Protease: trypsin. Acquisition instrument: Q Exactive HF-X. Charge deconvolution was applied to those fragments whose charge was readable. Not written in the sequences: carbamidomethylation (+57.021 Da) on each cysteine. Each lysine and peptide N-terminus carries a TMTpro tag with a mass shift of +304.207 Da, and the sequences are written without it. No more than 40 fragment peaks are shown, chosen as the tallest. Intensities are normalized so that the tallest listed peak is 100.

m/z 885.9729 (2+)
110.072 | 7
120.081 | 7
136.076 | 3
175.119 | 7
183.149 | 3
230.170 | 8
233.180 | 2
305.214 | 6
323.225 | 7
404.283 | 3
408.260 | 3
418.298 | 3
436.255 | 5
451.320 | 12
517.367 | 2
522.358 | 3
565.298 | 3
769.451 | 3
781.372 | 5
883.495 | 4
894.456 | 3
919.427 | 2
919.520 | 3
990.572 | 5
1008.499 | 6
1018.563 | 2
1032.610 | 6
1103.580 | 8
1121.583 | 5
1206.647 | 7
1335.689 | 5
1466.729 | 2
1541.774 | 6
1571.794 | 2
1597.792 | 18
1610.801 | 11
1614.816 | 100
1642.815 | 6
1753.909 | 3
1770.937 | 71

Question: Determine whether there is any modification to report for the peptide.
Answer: No, there is none to report.

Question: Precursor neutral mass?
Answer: Result 1769.931 Da; calc: (m/z − 1.00728) × 2.

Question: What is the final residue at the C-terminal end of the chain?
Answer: Arginine, R.

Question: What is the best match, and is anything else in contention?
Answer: MESELNLLNTFR
Confidence: very high

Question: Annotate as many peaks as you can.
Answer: 1770.937 parent | 1103.580 b7-H2O | 175.119 y1 | 1206.647 y10 | 120.081 immonium F | 1008.499 b6 | 305.214 intact tag | 781.372 b4 | 990.572 y8 | 1335.689 y11 | 1121.583 b7 | 436.255 b1 | 894.456 b5 | 565.298 b2 | 408.260 a1

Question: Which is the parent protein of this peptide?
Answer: NLR family member X1 (NLRX1, A0A9F2R7V6), residues 480 to 491.

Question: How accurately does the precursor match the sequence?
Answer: Theoretical m/z 885.9726; mass error +0.3 ppm.